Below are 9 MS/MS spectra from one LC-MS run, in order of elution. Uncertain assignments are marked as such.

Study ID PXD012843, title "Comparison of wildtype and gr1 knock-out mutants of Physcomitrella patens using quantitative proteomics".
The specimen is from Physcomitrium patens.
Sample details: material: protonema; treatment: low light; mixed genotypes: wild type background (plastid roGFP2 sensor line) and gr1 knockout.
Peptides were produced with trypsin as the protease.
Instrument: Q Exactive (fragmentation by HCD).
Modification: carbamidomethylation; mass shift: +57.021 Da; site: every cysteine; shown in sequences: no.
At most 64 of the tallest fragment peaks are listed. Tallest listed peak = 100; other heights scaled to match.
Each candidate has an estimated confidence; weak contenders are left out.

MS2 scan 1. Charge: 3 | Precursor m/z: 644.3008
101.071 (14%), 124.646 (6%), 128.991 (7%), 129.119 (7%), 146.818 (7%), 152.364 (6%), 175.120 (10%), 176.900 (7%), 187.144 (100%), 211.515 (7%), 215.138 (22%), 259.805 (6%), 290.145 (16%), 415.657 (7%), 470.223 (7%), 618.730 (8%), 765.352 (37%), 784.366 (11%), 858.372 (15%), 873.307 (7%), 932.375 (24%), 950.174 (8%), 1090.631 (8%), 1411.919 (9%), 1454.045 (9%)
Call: TIADPEDKKPEDWDDR via the M+1 peak
Confidence in the match: 90%
Alternatives: nothing close
Calculated monoisotopic mass: 1928.8752 Da; Intensity explained: 63%; Taxon: Physcomitrium patens; Residues the ladder does not order: T1-I2, A3-D4, P5-K9, P10-D14
Assigned peaks:
a2 187.144
y12++ 765.352
y7 932.375
b2 215.138
y2 290.145
y14++ 858.372
y1 175.120
internal-PEDK 470.223

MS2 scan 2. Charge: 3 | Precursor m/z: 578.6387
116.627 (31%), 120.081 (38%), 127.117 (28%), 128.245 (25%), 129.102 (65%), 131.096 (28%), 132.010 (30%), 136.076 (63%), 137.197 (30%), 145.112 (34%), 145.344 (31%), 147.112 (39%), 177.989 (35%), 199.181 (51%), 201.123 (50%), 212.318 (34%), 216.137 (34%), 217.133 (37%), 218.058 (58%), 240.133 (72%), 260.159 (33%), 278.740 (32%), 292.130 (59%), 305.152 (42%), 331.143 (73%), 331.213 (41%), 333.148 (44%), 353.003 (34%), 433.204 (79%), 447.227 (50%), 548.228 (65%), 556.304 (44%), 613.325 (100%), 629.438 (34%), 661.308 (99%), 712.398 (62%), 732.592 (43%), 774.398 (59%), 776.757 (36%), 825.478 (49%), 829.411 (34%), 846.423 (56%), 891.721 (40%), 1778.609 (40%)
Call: VTVSKDDTIILDGGGDK via the M+1 peak
Confidence in the match: 90%
Alternatives: nothing close
Calculated monoisotopic mass: 1731.8891 Da; Intensity explained: 30%; Residues the ladder does not order: V1-T2, V3-T8, G13-D16
Assigned peaks:
b6-NH3 613.325
y7 661.308
y5 433.204
y6 548.228
y1-H2O 129.102
y8 774.398
b8 846.423
b2 201.123
y1 147.112

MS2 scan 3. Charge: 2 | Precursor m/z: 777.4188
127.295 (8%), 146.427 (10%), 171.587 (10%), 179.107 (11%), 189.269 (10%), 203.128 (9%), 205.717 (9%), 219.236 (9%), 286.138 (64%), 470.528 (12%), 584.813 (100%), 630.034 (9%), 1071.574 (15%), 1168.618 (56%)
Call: GDIVPPVGLKDEEGK via the M+1 peak
Confidence in the match: 60%
Alternatives: none of these, 40%
Assigned peaks:
y11++ 584.813
b3 286.138
y11 1168.618
y10 1071.574

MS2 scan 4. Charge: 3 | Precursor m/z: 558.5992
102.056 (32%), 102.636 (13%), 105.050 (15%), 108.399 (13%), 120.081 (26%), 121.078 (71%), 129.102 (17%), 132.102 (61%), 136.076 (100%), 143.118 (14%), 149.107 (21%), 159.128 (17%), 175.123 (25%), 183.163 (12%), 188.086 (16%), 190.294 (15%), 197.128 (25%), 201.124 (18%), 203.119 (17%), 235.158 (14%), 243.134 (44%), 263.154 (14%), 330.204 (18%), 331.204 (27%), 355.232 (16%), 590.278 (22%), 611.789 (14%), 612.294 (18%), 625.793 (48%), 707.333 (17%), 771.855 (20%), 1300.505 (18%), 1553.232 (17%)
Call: KPEDFDRYQAYEL
Confidence in the match: 90%
Alternatives: nothing close
Calculated monoisotopic mass: 1672.7733 Da; Intensity explained: 44%; Residues the ladder does not order: K1-Q9
Assigned peaks:
immonium Y 136.076
y1 132.102
b10++ 625.793
y2-H2O 243.134
immonium E 102.056
immonium F 120.081
b9++ 590.278
b12++ 771.855
b11++ 707.333

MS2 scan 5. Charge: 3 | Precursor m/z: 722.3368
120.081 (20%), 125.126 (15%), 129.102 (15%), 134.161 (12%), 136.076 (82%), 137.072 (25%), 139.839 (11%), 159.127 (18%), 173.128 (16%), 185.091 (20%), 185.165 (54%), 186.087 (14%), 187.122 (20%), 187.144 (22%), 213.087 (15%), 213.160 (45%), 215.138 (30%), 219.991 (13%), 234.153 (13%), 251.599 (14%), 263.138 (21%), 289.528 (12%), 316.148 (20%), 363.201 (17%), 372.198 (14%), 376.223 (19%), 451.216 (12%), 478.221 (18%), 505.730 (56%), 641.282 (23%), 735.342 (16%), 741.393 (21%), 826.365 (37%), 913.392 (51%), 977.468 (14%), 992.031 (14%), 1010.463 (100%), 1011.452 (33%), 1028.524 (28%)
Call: VLYVTDYNADPSGQYDSTR via the M+1 peak
Confidence in the match: 90%
Alternatives: nothing close
Calculated monoisotopic mass: 2162.9756 Da; Intensity explained: 59%; Taxon: Physcomitrium patens; Residues the ladder does not order: V1-L2, V4-D10, G13-Q14, S17-R19
Assigned peaks:
y9 1010.463
immonium Y 136.076
y9++ 505.730
a2 185.165
y8 913.392
b2 213.160
y7 826.365
y5 641.282
internal-YV 263.138
internal-VTD 316.148
internal-PS 185.091
b3 376.223
y4 478.221
y3 363.201
internal-DP 213.087
internal-NA 186.087

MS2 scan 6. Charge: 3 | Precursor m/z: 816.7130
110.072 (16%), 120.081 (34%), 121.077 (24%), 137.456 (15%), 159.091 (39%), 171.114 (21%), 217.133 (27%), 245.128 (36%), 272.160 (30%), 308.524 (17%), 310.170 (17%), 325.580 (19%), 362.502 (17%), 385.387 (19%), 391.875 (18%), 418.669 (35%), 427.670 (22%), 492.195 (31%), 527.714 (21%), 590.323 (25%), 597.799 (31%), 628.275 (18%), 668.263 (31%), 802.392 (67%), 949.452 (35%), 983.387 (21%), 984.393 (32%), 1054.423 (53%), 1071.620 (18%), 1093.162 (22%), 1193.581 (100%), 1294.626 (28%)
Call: HSDSGPSWEAVTPFFPDDQISK via the M+1 peak
Confidence in the match: 90%
Alternatives: nothing close
Calculated monoisotopic mass: 2446.1077 Da; Intensity explained: 72%; Taxon: Physcomitrium patens; Residues the ladder does not order: H1-S7, P13-F14, P16-K22
Assigned peaks:
y10 1193.581
y7 802.392
b10 1054.423
immonium W 159.091
internal-PF 245.128
y8 949.452
b8-H2O++ 418.669
immonium F 120.081
b9 M+1 984.393
b9++ 492.195
b7 668.263
internal-AVT 272.160
y11 1294.626
internal-PF-CO 217.133
b8++ 427.670
b9 983.387
internal-AV 171.114
b10++ 527.714
immonium H 110.072

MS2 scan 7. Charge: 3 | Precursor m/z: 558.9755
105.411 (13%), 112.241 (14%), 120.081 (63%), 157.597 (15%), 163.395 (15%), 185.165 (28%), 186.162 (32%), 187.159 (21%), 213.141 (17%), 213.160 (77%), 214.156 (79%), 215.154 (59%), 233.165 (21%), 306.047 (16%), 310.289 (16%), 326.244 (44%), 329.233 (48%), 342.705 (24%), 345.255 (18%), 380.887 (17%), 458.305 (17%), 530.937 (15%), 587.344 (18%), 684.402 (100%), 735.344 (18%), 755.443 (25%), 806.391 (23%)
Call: FAM[+15.9949]LGAAGAIAPEILGR via the M+1 peak
Confidence in the match: 90%
Alternatives: nothing close
Calculated monoisotopic mass: 1672.8971 Da; Intensity explained: 34%; Taxon: Physcomitrium patens; Residues the ladder does not order: F1-G8, I14-R17
Assigned peaks:
y6 684.402
immonium F 120.081
y7 755.443
y6++ 342.705
b9 806.391
b8 735.344
y5 587.344
y4 458.305

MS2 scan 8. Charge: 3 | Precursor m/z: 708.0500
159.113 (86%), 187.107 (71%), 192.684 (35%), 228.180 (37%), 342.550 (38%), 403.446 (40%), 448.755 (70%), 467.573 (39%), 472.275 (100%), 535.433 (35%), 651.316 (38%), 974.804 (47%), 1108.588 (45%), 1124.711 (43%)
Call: SVIDKIEDLPDPVLDPEVK via the M+1 peak
Confidence in the match: 60%
Alternatives: none of these, 40%
Assigned peaks:
y4 472.275
a2 159.113
b2 187.107
y8++ 448.755
y10 1108.588

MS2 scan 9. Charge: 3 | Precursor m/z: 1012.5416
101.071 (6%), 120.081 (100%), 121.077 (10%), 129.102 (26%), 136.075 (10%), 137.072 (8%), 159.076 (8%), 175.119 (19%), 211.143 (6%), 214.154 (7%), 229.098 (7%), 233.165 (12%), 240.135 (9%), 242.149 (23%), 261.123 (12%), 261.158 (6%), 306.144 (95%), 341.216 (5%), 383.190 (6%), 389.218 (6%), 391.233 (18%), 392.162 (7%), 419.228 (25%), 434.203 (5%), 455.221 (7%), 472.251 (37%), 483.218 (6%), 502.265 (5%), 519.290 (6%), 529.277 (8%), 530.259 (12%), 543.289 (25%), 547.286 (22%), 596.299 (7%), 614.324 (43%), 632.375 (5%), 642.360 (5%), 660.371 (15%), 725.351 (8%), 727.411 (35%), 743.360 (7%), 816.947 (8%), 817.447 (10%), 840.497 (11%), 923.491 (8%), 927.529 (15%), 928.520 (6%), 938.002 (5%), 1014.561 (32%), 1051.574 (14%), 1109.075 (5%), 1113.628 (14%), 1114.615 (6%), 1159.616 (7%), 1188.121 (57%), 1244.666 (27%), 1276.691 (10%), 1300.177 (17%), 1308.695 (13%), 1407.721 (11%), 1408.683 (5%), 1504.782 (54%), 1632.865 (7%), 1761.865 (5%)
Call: TGFIQIGTDGGLLEKPMYVSSLIAAPAER via the M+1 peak
Confidence in the match: 99%
Alternatives: nothing close
Calculated monoisotopic mass: 3033.5845 Da; Intensity explained: 86%; Taxon: Physcomitrium patens; Residues the ladder does not order: T1-G2, G10-L12, L13-E14, P26-E28
Assigned peaks:
immonium F 120.081
b3 306.144
y23++ 1188.121
y14 1504.782
y6 614.324
y4 472.251
y7 727.411
y10 1014.561
y24++ 1244.666
b4 419.228
y5 543.289
internal-IQ 242.149
b5 547.286
y1 175.119
a4 391.233
y25-NH3++ 1300.177
y9 927.529
b6 660.371
y11 1113.628
y20++ 1051.574
y25++ 1308.695
b5-NH3 530.259
internal-FI-CO 233.165
y13 1407.721
y8 840.497
immonium Y 136.075
y12 1276.691
y15++ M+1 817.447
internal-AAP 240.135
b2 159.076
b5-H2O 529.277
y15++ 816.947
y22++ 1159.616
internal-IQ-CO 214.154
y4-NH3 455.221
y15 1632.865
internal-PMY 392.162
a5 519.290
internal-FIQ 389.218
internal-FI 261.158
immonium Q 101.071
b6-H2O 642.360
y17++ 938.002
a6 632.375
y21++ 1109.075
internal-GGLL 341.216